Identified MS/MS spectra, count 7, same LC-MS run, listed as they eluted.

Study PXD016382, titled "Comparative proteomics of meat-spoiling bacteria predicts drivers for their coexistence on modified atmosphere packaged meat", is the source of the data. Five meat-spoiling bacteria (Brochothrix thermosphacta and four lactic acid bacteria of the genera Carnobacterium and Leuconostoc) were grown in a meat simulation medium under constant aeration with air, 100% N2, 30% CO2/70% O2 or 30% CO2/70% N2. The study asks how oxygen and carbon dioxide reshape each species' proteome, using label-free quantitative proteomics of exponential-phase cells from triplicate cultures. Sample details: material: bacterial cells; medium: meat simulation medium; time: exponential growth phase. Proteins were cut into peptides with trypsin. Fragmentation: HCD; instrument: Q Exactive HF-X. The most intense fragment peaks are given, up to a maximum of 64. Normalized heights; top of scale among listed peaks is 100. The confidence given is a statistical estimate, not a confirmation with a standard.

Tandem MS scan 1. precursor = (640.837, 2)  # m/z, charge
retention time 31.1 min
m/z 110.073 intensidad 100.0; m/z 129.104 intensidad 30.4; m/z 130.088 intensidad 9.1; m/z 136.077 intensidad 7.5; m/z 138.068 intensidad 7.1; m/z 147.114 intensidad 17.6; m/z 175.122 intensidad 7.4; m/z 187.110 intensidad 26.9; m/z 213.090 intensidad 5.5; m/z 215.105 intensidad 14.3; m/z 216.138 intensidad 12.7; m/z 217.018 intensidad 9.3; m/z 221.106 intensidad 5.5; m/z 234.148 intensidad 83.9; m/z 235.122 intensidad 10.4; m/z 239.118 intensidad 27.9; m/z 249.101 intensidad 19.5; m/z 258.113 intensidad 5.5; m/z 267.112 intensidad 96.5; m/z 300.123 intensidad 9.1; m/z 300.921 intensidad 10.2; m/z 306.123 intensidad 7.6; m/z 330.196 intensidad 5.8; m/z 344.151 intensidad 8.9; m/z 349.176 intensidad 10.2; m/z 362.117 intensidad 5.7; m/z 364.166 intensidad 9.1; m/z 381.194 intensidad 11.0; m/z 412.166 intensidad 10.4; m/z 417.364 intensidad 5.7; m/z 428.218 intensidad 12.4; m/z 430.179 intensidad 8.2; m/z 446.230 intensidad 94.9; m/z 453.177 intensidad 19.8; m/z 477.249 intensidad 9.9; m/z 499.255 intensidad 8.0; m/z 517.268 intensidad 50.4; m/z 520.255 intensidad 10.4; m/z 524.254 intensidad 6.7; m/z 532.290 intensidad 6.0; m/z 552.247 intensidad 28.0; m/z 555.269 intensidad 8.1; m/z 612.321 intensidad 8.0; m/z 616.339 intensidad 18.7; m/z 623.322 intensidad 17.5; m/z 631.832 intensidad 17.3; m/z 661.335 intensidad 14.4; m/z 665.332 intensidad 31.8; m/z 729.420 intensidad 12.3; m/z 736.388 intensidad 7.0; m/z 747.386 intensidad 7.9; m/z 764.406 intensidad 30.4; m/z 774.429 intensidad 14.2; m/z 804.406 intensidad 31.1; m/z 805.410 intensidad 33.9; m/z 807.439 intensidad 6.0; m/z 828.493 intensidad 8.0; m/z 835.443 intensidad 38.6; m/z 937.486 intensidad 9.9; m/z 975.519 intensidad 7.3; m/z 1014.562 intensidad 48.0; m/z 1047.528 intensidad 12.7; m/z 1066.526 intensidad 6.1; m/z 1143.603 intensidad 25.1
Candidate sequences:
  HEGEVIVAPDSK: 99%
Peak annotations: imm. H 110.073 | y(1)-H2O 129.104 | y(1)-NH3 130.088 | y(1) 147.114 | internal PD 213.090 | y(2)-H2O 216.138 | y(2) 234.148 | a(2) 239.118 | b(2)-H2O 249.101 | b(2) 267.112 | internal PDS 300.123 | b(3)-H2O 306.123 | y(3) 349.176 | y(4)-H2O 428.218 | y(4) 446.230 | b(4) 453.177 | y(5)-H2O 499.255 | y(5) 517.268 | a(5) 524.254 | b(5) 552.247 | y(6) 616.339 | p-H2O++ 631.832 | b(6) 665.332 | y(7) 729.420 | b(7) 764.406 | y(8) 828.493 | b(8) 835.443 | y(10) 1014.562 | b(10) 1047.528 | y(11) 1143.603

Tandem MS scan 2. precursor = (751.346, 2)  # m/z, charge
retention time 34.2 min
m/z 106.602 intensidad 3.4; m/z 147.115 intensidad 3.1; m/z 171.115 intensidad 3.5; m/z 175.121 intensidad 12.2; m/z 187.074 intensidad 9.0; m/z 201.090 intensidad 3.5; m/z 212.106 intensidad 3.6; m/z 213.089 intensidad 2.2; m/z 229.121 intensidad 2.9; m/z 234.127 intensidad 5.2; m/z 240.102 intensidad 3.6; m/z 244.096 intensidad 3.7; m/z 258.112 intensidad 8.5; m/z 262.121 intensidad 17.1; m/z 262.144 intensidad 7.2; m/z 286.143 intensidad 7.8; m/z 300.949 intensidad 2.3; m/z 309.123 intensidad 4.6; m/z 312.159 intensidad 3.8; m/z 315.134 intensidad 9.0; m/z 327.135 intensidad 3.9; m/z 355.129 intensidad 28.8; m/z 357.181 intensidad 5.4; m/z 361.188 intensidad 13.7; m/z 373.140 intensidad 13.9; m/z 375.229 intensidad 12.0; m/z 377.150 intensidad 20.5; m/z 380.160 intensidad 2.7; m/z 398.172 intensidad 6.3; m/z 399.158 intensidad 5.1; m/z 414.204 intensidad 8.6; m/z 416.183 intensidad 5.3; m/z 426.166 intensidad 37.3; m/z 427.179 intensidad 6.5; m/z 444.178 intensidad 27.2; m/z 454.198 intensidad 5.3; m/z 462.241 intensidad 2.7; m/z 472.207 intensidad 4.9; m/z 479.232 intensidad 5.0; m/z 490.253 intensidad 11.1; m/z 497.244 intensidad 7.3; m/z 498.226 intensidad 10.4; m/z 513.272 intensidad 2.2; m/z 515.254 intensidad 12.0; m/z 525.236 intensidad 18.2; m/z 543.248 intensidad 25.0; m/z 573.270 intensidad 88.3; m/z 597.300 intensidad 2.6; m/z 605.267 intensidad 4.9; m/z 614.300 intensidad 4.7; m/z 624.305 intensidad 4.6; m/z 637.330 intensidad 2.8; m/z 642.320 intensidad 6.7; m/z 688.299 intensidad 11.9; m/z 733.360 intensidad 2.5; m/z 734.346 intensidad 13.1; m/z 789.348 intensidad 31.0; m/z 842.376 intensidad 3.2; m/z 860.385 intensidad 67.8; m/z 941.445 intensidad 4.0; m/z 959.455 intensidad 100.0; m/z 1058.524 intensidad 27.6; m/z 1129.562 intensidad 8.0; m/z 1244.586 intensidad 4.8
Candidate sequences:
  EGADAVVATDPDADR: 90%
Peak annotations: internal AV 171.115 | y(1) 175.121 | b(2) 187.074 | internal DP 213.089 | b(3)-H2O 240.102 | internal GAD 244.096 | b(3) 258.112 | internal DAV 286.143 | internal GADA 315.134 | b(4)-H2O 355.129 | internal ADAV 357.181 | y(3) 361.188 | b(4) 373.140 | internal DPDA 399.158 | a(5) 416.183 | b(5)-H2O 426.166 | b(5) 444.178 | a(6) 515.254 | b(6)-H2O 525.236 | b(6) 543.248 | y(5) 573.270 | b(7)-H2O 624.305 | b(7) 642.320 | y(6) 688.299 | y(7) 789.348 | y(8)-H2O 842.376 | y(8) 860.385 | y(9)-H2O 941.445 | y(9) 959.455 | y(10) 1058.524 | y(11) 1129.562 | y(12) 1244.586

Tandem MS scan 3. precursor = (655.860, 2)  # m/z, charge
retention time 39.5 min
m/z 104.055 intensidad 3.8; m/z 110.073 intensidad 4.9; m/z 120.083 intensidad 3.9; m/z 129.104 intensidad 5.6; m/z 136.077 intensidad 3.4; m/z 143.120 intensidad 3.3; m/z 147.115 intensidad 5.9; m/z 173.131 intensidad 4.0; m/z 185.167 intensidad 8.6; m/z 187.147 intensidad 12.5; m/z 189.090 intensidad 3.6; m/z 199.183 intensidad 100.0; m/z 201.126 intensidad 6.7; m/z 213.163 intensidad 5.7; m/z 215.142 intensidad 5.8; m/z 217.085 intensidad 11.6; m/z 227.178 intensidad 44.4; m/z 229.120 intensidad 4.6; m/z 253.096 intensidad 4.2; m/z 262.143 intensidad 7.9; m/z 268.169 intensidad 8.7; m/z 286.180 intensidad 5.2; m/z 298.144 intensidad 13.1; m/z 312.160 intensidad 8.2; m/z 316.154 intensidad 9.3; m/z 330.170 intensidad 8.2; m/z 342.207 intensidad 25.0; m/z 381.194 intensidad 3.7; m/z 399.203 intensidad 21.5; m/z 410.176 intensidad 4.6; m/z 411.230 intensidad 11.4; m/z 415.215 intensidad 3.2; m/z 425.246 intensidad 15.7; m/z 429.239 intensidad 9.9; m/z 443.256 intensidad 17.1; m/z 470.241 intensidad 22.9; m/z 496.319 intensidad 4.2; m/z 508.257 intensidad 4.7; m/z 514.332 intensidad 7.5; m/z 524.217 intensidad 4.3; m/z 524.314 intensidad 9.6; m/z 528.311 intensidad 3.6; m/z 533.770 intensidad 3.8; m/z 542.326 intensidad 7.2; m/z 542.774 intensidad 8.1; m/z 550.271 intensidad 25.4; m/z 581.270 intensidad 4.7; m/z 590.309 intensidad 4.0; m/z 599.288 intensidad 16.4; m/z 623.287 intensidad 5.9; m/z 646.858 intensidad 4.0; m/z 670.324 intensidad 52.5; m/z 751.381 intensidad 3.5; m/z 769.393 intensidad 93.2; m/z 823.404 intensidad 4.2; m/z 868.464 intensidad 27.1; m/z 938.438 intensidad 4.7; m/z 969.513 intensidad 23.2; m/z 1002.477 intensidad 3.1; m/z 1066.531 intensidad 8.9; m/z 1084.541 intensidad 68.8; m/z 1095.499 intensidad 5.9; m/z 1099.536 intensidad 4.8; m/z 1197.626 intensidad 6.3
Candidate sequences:
  LLDTVVAEAHDK: 99%
Peak annotations: imm. H 110.073 | y(1)-H2O 129.104 | y(1) 147.115 | internal TV-CO 173.131 | internal DT-CO 189.090 | a(2) 199.183 | internal TV 201.126 | internal DT 217.085 | b(2) 227.178 | internal LD 229.120 | internal HD 253.096 | y(2) 262.143 | internal DTV-H2O 298.144 | internal LDT-H2O 312.160 | internal DTV 316.154 | internal LDT 330.170 | b(3) 342.207 | y(3)-H2O 381.194 | y(3) 399.203 | b(4)-H2O 425.246 | internal LDTV 429.239 | b(4) 443.256 | y(4) 470.241 | a(5) 514.332 | b(5)-H2O 524.314 | y(10)-H2O++ 533.770 | b(5) 542.326 | y(10)++ 542.774 | y(5)-H2O 581.270 | y(11)-H2O++ 590.309 | y(5) 599.288 | p-H2O++ 646.858 | y(6) 670.324 | y(7)-H2O 751.381 | y(7) 769.393 | y(8) 868.464 | y(9) 969.513 | y(10)-H2O 1066.531 | y(10) 1084.541 | y(11) 1197.626

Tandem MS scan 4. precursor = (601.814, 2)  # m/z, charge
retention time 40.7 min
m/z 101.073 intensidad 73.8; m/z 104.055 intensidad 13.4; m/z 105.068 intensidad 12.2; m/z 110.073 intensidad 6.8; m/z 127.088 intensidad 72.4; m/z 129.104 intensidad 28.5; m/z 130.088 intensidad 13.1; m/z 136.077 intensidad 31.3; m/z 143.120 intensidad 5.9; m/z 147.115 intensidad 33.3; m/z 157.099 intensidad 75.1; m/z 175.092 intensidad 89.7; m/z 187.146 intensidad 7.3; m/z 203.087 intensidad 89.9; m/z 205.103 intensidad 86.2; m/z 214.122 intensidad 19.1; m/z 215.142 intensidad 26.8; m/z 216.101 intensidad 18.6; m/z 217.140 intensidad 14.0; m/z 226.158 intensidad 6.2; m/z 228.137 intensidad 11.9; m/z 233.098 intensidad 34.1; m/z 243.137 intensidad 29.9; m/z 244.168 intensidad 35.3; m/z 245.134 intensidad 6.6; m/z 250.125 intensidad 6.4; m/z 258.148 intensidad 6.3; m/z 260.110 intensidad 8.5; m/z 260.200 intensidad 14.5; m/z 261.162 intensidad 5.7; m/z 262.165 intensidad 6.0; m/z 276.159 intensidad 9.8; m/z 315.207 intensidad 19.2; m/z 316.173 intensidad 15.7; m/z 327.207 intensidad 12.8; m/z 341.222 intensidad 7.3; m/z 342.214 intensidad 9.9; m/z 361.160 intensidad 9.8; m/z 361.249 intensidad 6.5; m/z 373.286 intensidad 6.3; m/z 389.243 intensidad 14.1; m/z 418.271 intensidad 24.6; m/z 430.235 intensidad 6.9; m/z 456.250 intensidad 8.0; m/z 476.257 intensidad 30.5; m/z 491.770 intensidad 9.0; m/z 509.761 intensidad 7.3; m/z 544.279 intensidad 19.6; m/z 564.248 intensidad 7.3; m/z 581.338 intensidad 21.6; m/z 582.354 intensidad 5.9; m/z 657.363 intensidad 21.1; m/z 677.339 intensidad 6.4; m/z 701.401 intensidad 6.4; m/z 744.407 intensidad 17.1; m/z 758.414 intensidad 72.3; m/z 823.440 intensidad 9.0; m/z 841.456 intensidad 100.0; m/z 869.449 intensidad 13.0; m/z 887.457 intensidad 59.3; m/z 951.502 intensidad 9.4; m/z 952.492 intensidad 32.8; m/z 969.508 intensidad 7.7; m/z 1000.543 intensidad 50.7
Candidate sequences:
  AMLETINDAPK: 99%
Peak annotations: imm. M 104.055 | y(1)-H2O 129.104 | y(1)-NH3 130.088 | y(1) 147.115 | a(2) 175.092 | b(2) 203.087 | y(2)-H2O 226.158 | y(2) 244.168 | y(3) 315.207 | b(3) 316.173 | y(4) 430.235 | y(9)-H2O++ 491.770 | y(5) 544.279 | y(6) 657.363 | y(7) 758.414 | y(8)-H2O 869.449 | y(8) 887.457 | y(9) 1000.543
Probable co-eluting peptide: TMQPYYGTLK, charge 2, m/z 601.31; its peaks: b(2) 233.098 | y(2) 260.200 | b(3) 361.160 | y(3) 361.249 | y(4) 418.271 | y(5) 581.338 | y(6) 744.407 | y(7) 841.456

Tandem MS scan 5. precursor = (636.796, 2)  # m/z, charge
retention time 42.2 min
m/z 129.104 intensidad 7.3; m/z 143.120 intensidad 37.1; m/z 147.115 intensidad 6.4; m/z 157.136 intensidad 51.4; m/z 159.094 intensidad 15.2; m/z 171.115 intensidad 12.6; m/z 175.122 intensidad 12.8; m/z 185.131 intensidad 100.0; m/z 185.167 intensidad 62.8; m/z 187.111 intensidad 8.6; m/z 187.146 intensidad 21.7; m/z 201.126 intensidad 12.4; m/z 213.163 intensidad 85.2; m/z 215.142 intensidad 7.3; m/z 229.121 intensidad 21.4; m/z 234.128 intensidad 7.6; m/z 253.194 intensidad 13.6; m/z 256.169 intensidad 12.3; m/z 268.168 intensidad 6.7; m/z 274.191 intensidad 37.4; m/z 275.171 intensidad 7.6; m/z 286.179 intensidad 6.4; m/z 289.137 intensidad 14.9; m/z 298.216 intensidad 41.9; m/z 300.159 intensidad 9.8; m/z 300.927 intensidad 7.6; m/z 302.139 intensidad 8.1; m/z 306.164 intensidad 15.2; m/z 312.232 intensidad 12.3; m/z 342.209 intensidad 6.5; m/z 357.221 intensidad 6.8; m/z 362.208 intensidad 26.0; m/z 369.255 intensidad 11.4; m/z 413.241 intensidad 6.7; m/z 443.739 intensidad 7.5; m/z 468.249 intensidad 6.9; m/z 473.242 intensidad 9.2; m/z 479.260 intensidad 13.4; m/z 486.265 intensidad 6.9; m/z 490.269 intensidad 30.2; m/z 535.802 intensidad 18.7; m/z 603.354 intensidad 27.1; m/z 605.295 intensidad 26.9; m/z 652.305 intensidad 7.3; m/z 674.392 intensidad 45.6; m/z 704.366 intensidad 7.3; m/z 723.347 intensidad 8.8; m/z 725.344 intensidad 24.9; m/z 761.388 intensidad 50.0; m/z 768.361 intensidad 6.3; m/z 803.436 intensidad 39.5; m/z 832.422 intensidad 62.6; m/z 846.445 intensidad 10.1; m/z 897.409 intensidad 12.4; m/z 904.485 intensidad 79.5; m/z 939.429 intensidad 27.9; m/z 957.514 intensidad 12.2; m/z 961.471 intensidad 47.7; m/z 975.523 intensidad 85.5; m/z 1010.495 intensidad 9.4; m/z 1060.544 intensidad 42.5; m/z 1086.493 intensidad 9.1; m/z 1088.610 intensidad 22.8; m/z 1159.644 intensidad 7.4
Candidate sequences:
  WFSEAYANER: 90%
Peak annotations: imm. W 159.094 | y(1) 175.122 | a(2) 306.164 | y(5) 652.305 | y(6) 723.347 | y(8) 939.429 | y(9) 1086.493
Probable co-eluting peptide: LAIATEAIQSGAK, charge 2, m/z 636.87; its peaks: y(1) 147.115 | b(2) 185.131 | y(3) 275.171 | b(3) 298.216 | y(4) 362.208 | b(4) 369.255 | y(5) 490.269 | y(6) 603.354 | y(7) 674.392 | y(8) 803.436 | y(9) 904.485 | y(10) 975.523 | y(11) 1088.610 | y(12) 1159.644

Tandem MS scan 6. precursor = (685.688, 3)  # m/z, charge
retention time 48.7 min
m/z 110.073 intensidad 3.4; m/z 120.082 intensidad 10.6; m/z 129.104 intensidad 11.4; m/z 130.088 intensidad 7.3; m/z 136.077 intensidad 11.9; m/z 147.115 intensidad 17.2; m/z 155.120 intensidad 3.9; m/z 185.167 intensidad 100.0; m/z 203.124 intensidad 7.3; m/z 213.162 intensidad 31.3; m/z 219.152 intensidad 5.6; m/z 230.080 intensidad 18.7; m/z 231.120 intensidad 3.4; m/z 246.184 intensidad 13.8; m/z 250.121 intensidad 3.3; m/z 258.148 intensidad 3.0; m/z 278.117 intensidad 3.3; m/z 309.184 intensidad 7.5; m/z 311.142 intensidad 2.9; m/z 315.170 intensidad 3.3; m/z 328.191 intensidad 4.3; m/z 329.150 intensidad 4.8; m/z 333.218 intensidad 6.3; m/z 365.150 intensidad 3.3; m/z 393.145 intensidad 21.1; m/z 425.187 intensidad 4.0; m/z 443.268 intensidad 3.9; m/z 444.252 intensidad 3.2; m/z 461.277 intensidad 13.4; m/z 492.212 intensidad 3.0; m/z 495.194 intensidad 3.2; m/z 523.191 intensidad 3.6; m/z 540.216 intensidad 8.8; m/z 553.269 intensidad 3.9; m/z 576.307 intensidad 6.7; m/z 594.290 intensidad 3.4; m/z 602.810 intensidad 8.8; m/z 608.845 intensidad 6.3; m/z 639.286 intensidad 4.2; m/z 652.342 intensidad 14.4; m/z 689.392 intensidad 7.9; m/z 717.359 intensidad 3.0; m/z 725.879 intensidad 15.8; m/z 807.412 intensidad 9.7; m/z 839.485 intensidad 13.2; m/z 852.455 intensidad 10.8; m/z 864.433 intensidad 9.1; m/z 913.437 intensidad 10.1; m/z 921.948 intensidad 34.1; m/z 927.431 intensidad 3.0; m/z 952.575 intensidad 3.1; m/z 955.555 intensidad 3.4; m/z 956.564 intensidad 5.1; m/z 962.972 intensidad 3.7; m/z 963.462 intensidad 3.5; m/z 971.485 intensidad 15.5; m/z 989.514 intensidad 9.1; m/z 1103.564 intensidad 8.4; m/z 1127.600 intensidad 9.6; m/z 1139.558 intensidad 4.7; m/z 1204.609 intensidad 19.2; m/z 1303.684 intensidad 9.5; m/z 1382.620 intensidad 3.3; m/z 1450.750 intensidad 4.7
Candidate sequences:
  IVDNYFVTNHYLDQSVK: 99%
Peak annotations: imm. H 110.073 | imm. F 120.082 | y(1)-H2O 129.104 | y(1)-NH3 130.088 | imm. Y 136.077 | y(1) 147.115 | a(2) 185.167 | b(2) 213.162 | internal DN 230.080 | y(2) 246.184 | internal NY-CO 250.121 | internal NY 278.117 | internal YF 311.142 | internal VTN 315.170 | b(3) 328.191 | internal VDN 329.150 | y(3) 333.218 | internal DNY 393.145 | internal NYF 425.187 | y(4)-H2O 443.268 | y(4)-NH3 444.252 | y(4) 461.277 | internal VDNY 492.212 | internal DNYF 540.216 | y(5) 576.307 | y(10)-NH3++ 594.290 | y(10)++ 602.810 | y(11)++ 652.342 | y(6) 689.392 | y(12)-NH3++ 717.359 | y(12)++ 725.879 | y(13)++ 807.412 | y(7) 852.455 | y(14)++ 864.433 | y(15)-NH3++ 913.437 | y(15)++ 921.948 | y(16)-NH3++ 962.972 | y(16)++ 971.485 | y(8) 989.514 | y(9) 1103.564 | y(10) 1204.609 | y(11) 1303.684 | y(12) 1450.750

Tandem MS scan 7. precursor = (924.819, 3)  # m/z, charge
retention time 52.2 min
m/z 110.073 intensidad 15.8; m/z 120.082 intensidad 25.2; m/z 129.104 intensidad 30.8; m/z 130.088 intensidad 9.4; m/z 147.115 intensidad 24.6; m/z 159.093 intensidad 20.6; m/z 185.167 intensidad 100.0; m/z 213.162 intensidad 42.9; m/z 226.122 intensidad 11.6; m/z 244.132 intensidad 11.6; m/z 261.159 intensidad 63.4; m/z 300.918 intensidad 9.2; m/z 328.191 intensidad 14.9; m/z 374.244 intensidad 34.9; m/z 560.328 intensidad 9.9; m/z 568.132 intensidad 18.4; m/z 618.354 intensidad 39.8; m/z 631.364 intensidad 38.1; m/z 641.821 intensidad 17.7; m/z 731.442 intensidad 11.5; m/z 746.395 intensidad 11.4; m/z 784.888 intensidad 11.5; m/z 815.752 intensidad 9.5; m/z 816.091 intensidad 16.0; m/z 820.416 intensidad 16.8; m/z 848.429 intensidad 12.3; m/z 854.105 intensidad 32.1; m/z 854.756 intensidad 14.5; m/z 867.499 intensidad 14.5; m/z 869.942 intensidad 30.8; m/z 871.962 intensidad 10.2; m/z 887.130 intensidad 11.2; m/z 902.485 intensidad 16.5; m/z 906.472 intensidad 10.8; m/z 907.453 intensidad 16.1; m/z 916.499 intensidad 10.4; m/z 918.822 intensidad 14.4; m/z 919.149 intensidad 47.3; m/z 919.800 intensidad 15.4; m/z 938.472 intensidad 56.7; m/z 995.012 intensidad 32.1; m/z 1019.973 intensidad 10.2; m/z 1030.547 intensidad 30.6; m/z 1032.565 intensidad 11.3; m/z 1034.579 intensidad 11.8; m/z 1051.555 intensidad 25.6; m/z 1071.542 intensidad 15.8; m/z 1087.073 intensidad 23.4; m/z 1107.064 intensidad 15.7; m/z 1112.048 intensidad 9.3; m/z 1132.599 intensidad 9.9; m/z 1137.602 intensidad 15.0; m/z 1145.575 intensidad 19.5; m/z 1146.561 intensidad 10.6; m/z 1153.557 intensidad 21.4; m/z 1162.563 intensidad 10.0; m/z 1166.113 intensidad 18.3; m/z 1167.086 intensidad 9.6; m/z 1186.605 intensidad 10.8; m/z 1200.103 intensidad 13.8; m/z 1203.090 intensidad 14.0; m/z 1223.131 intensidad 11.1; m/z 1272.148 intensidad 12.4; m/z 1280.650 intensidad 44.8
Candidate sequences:
  LVDNGTALIHGITGQHDGAGVDAWINK: 99%
Peak annotations: imm. H 110.073 | y(1)-H2O 129.104 | y(1)-NH3 130.088 | y(1) 147.115 | imm. W 159.093 | a(2) 185.167 | b(2) 213.162 | y(2)-NH3 244.132 | y(2) 261.159 | b(3) 328.191 | y(3) 374.244 | y(4) 560.328 | y(5) 631.364 | y(12)++ 641.821 | y(6) 746.395 | y(15)++ 784.888 | y(24)+++ 815.752 | y(24)+++ iso1 816.091 | y(25)+++ 854.105 | y(17)++ 869.942 | b(17)++ 871.962 | y(26)+++ 887.130 | y(8) 902.485 | p-H2O+++ 918.822 | p-NH3+++ 919.149 | y(18)++ 938.472 | y(19)++ 995.012 | y(10) 1030.547 | b(10) 1034.579 | y(20)++ 1051.555 | b(22)++ 1071.542 | y(21)++ 1087.073 | b(23)++ 1107.064 | y(22)++ 1137.602 | y(11) 1145.575 | y(23)++ 1166.113 | b(24)++ 1200.103 | y(24)++ 1223.131 | y(25)-NH3++ 1272.148 | y(25)++ 1280.650